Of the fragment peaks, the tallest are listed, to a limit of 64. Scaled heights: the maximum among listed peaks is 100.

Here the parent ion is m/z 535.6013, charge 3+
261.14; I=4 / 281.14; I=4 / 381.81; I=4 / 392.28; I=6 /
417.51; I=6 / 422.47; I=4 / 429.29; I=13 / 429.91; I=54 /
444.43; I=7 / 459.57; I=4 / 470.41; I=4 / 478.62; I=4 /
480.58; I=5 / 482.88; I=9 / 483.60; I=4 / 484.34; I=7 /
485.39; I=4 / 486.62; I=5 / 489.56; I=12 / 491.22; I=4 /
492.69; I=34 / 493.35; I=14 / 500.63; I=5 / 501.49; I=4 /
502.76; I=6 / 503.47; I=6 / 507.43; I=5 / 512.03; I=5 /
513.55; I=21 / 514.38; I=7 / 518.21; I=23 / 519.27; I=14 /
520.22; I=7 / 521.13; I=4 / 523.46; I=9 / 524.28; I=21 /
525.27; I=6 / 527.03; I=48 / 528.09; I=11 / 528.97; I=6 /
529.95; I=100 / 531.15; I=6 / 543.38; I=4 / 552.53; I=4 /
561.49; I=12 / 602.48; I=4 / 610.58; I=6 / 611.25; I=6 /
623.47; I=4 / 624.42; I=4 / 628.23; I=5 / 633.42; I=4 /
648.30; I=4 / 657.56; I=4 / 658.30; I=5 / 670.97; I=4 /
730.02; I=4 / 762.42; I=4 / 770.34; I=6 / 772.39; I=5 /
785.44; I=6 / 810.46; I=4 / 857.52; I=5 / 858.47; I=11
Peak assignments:
  392.28 y_4
  648.30 y_6
  762.42 y_7
  489.56 y_10 2+
  561.49 y_12 2+
  484.34 b_5
  628.23 b_7
  772.39 b_9
  523.46 b_6-H2O
  529.95 p-H2O 3+
Best candidate: IGDVVGSSGANQQTSGK (confident)
Calculated monoisotopic mass: 1603.7802 Da; Mass error: +1.2 ppm; Explained intensity: 25%; Backbone bonds with an ion: 6 of 16; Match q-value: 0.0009; Source protein: Phospholipase A-2-activating protein (Plaa, P27612); Organism: Mus musculus; Observed mass: 1603.782 Da; Stretches of unproven order: I1-V5, G6-S7, S8-G9, T14-K17

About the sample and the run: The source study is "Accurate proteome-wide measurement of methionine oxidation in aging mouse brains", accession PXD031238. Origin (species): Mus musculus. Recorded for this sample: strain: C57BL/6; material: brain cortex. Proteolytic enzyme: trypsin. MS/MS on Orbitrap Fusion Lumos, fragmentation by CID. MS2 resolution: low (0.5 m/z tolerance).